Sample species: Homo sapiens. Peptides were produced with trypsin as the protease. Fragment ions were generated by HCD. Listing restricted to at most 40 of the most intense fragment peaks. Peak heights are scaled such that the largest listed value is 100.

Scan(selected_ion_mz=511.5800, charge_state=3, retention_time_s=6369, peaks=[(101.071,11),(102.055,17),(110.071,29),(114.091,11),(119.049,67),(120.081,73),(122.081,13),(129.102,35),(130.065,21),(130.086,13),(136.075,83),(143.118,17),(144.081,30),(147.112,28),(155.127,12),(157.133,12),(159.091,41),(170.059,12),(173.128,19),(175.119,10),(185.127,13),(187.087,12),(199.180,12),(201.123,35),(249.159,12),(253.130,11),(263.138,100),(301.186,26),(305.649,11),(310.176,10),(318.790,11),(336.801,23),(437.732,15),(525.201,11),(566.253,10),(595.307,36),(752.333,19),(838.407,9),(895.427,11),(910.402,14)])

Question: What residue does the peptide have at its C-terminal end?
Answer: Lysine, symbol K.

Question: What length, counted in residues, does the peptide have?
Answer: It has 14 residues.

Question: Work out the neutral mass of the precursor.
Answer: 1531.718 Da, calculated as (m/z − 1.00728) × 3.

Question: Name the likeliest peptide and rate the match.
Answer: {"DGHSQLGGWN(deam)GIYK": "90%"}

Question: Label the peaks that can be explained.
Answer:
101.071 → immonium Q
110.071 → immonium H
129.102 → y1-H2O
130.086 → y1-NH3
136.075 → immonium Y
147.112 → y1
159.091 → immonium W
310.176 → y2
525.201 → b5
595.307 → y5
752.333 → b8
838.407 → y7
895.427 → y8

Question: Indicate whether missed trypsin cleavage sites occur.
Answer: Zero.